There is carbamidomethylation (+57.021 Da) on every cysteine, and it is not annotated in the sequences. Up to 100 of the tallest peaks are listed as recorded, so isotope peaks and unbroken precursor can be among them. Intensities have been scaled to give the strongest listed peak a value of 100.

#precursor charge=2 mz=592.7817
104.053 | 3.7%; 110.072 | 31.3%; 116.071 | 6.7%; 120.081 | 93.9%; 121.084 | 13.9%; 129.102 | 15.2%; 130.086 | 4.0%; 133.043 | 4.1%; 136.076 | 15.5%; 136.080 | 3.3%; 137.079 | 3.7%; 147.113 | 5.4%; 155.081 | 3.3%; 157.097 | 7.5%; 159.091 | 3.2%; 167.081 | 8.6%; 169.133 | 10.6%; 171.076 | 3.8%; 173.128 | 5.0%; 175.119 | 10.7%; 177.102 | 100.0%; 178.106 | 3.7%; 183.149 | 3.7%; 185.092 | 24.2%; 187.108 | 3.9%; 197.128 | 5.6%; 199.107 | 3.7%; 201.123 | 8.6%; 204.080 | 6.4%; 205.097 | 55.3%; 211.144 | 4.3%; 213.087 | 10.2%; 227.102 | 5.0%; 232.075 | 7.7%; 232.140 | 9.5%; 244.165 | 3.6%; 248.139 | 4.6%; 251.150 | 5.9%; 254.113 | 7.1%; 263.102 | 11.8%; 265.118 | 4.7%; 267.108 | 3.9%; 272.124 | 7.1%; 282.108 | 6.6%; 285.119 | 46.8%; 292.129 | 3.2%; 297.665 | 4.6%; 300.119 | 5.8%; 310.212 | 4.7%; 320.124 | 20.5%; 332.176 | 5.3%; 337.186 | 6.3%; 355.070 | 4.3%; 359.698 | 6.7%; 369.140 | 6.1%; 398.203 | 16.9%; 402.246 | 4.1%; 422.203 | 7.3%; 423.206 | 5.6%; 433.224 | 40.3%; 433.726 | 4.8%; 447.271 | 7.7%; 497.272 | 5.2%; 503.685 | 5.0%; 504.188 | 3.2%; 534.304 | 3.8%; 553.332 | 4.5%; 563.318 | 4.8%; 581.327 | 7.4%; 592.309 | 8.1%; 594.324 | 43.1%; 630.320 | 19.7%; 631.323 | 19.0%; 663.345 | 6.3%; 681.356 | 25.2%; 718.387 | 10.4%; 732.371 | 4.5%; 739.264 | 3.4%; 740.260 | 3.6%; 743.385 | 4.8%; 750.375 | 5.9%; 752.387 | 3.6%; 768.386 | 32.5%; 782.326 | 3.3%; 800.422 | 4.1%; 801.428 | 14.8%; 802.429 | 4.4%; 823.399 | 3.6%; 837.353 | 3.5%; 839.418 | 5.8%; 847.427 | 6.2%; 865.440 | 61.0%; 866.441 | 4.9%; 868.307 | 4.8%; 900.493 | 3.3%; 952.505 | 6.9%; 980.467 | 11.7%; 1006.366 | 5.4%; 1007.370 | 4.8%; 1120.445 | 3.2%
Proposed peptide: GFDPSSPVLHE, probability 99%
Molecular formula: C53H77N13O18
Theoretical neutral mass: 1183.5510 Da
Cleavages seen: 8 of 10
Protein: Syntaxin-binding protein 1 (STXBP1, P61764)
Location: 236-246
Taxon: Homo sapiens
Specificity: one end was not made by the enzyme
Ion assignments:
285.12 y2
398.20 y3
497.27 y4
297.67 y5++
681.36 y6
768.39 y7
865.44 y8
433.22 y8++
980.47 y9
205.10 b2
320.12 b3
267.11 y2-H2O
663.35 y6-H2O
332.18 y6-H2O++
750.38 y7-H2O
847.43 y8-H2O
177.10 a2
292.13 a3
157.10 internal-PS-CO
167.08 internal-PS-H2O
169.13 internal-PV-CO
185.09 internal-PS
197.13 internal-PV
213.09 internal-DP
251.15 internal-LH
254.11 internal-PSS-H2O
263.10 internal-FD
272.12 internal-PSS
282.11 internal-DPS-H2O
300.12 internal-DPS
310.21 internal-PVL
447.27 internal-PVLH
581.33 internal-PSSPVL
110.07 imm(H)
120.08 imm(F)
121.08 imm(F) 13C
178.11 a2 13C
433.73 y8++ 13C
866.44 y8 13C

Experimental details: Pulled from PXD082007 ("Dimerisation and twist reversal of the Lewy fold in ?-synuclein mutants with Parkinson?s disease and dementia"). Sample from Homo sapiens. Digestion enzyme: trypsin. MS2 fragmentation method: HCD.